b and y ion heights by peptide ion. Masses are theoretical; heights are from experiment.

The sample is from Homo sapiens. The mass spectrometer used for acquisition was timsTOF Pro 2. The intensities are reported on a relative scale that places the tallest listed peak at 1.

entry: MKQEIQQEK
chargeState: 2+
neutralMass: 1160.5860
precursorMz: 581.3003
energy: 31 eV
ions:
- [260.143, 0.070, "b2"]
- [388.201, 0.177, "b3"]
- [404.214, 0.135, "y3"]
- [517.244, 0.171, "b4"]
- [532.273, 0.289, "y4"]
- [630.328, 0.146, "b5"]
- [645.357, 0.152, "y5"]
- [758.387, 0.152, "b6"]
- [774.399, 0.340, "y6"]
- [886.445, 0.062, "b7"]
- [902.458, 1.000, "y7"]
- [1015.488, 0.110, "b8"]
- [1030.553, 0.110, "y8"]

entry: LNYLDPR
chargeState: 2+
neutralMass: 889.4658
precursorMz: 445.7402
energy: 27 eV
ions:
- [228.134, 0.150, "b2"]
- [272.172, 1.000, "y2"]
- [387.199, 0.209, "y3"]
- [391.198, 0.116, "b3"]
- [500.283, 0.158, "y4"]
- [504.282, 0.147, "b4"]
- [619.309, 0.144, "b5"]
- [663.346, 0.627, "y5"]
- [777.389, 0.384, "y6"]

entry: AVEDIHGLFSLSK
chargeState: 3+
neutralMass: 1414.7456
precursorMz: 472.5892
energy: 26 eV
ions:
- [234.145, 0.510, "y2"]
- [418.219, 0.510, "b8 2+"]
- [434.261, 1.000, "y4"]
- [444.751, 0.875, "y8 2+"]
- [501.293, 0.583, "y9 2+"]
- [558.806, 0.708, "y10 2+"]
- [581.329, 0.250, "y5"]
- [623.327, 0.927, "y11 2+"]
- [665.325, 0.729, "b6"]
- [672.862, 0.312, "y12 2+"]
- [751.435, 0.458, "y7"]
- [888.494, 0.427, "y8"]
- [1001.578, 0.146, "y9"]

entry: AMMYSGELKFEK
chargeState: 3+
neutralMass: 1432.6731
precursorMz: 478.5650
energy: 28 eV
ions:
- [423.224, 0.168, "y3"]
- [425.737, 0.192, "y7 2+"]
- [469.253, 0.157, "y8 2+"]
- [550.785, 1.000, "y9 2+"]
- [551.319, 0.175, "y4"]
- [616.305, 0.373, "y10 2+"]
- [641.242, 0.116, "b6"]
- [664.403, 0.164, "y5"]
- [681.825, 0.133, "y11 2+"]
- [793.445, 0.124, "y6"]
- [850.467, 0.264, "y7"]
- [937.499, 0.550, "y8"]
- [1100.562, 0.052, "y9"]
- [1231.603, 0.114, "y10"]

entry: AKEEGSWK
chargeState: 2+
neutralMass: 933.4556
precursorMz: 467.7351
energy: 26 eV
ions:
- [329.182, 0.140, "b3"]
- [333.192, 0.111, "y2"]
- [420.224, 0.187, "y3"]
- [458.225, 0.040, "b4"]
- [477.246, 0.136, "y4"]
- [515.246, 0.136, "b5"]
- [602.278, 0.081, "b6"]
- [606.288, 0.117, "y5"]
- [735.331, 1.000, "y6"]
- [788.357, 0.022, "b7"]
- [863.426, 0.081, "y7"]

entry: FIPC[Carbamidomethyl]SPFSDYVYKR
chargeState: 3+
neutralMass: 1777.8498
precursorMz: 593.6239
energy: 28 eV
ions:
- [261.160, 0.165, "b2"]
- [283.176, 0.192, "y4 2+"]
- [303.214, 0.205, "y2"]
- [358.213, 0.192, "b3"]
- [364.708, 0.209, "y5 2+"]
- [422.222, 0.155, "y6 2+"]
- [465.738, 0.229, "y7 2+"]
- [466.277, 0.125, "y3"]
- [565.346, 0.219, "y4"]
- [587.798, 0.320, "y9 2+"]
- [631.314, 0.182, "y10 2+"]
- [702.328, 0.077, "b6"]
- [711.330, 0.212, "y11 2+"]
- [728.409, 0.199, "y5"]
- [759.856, 1.000, "y12 2+"]
- [816.398, 0.303, "y13 2+"]
- [843.436, 0.037, "y6"]
- [930.468, 0.148, "y7"]
- [1051.455, 0.044, "b9"]
- [1077.536, 0.034, "y8"]
- [1174.589, 0.148, "y9"]
- [1261.621, 0.158, "y10"]
- [1421.652, 0.088, "y11"]

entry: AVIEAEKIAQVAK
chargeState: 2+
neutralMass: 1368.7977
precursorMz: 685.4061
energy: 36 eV
ions:
- [218.150, 0.395, "y2"]
- [284.197, 0.324, "b3"]
- [317.218, 0.798, "y3"]
- [413.239, 0.623, "b4"]
- [445.277, 0.526, "y4"]
- [484.277, 0.333, "b5"]
- [516.314, 0.781, "y5"]
- [613.319, 0.807, "b6"]
- [629.398, 0.781, "y6"]
- [741.414, 0.246, "b7"]
- [757.493, 0.500, "y7"]
- [854.498, 0.640, "b8"]
- [886.536, 0.912, "y8"]
- [925.535, 0.456, "b9"]
- [957.573, 1.000, "y9"]
- [1053.594, 0.544, "b10"]
- [1086.615, 0.623, "y10"]
- [1152.662, 0.237, "b11"]
- [1199.699, 0.447, "y11"]
- [1223.699, 0.298, "b12"]

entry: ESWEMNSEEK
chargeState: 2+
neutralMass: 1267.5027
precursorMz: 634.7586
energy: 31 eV
ions:
- [217.082, 0.088, "b2"]
- [276.155, 0.118, "y2"]
- [403.161, 0.398, "b3"]
- [405.198, 0.123, "y3"]
- [492.230, 0.204, "y4"]
- [532.204, 0.413, "b4"]
- [606.273, 1.000, "y5"]
- [663.244, 0.058, "b5"]
- [737.313, 0.821, "y6"]
- [777.287, 0.103, "b6"]
- [866.356, 0.514, "y7"]
- [1052.435, 0.146, "y8"]
- [1122.404, 0.086, "b9"]
- [1139.467, 0.049, "y9"]

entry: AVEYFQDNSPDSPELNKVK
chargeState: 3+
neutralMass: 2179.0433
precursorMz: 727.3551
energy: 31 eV
ions:
- [246.181, 0.191, "y2"]
- [300.155, 0.235, "b3"]
- [374.276, 0.043, "y3"]
- [414.253, 0.526, "y7 2+"]
- [457.769, 0.326, "y8 2+"]
- [463.219, 0.356, "b4"]
- [488.319, 0.213, "y4"]
- [515.282, 0.230, "y9 2+"]
- [563.809, 0.448, "y10 2+"]
- [601.403, 0.165, "y5"]
- [607.325, 0.413, "y11 2+"]
- [610.287, 0.091, "b5"]
- [664.346, 0.309, "y12 2+"]
- [721.860, 0.409, "y13 2+"]
- [730.446, 0.213, "y6"]
- [738.346, 0.130, "b6"]
- [785.889, 1.000, "y14 2+"]
- [827.499, 0.244, "y7"]
- [853.373, 0.152, "b7"]
- [859.423, 0.644, "y15 2+"]
- [914.531, 0.178, "y8"]
- [940.955, 0.974, "y16 2+"]
- [967.416, 0.187, "b8"]
- [1005.476, 0.765, "y17 2+"]
- [1029.557, 0.043, "y9"]
- [1054.448, 0.257, "b9"]
- [1126.610, 0.100, "y10"]
- [1213.642, 0.100, "y11"]
- [1570.771, 0.187, "y14"]

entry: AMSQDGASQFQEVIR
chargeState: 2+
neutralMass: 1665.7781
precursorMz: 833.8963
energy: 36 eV
ions:
- [288.203, 0.486, "y2"]
- [387.271, 0.628, "y3"]
- [418.175, 0.524, "b4"]
- [516.314, 0.409, "y4"]
- [533.202, 0.810, "b5"]
- [590.224, 0.552, "b6"]
- [644.373, 0.933, "y5"]
- [661.261, 0.638, "b7"]
- [748.293, 0.305, "b8"]
- [791.441, 0.733, "y6"]
- [876.352, 0.495, "b9"]
- [919.500, 1.000, "y7"]
- [1006.532, 0.533, "y8"]
- [1023.420, 0.714, "b10"]
- [1077.569, 0.428, "y9"]
- [1134.590, 0.581, "y10"]
- [1151.479, 0.305, "b11"]
- [1249.617, 0.705, "y11"]
- [1280.521, 0.229, "b12"]
- [1464.708, 0.209, "y13"]
- [1492.674, 0.190, "b14"]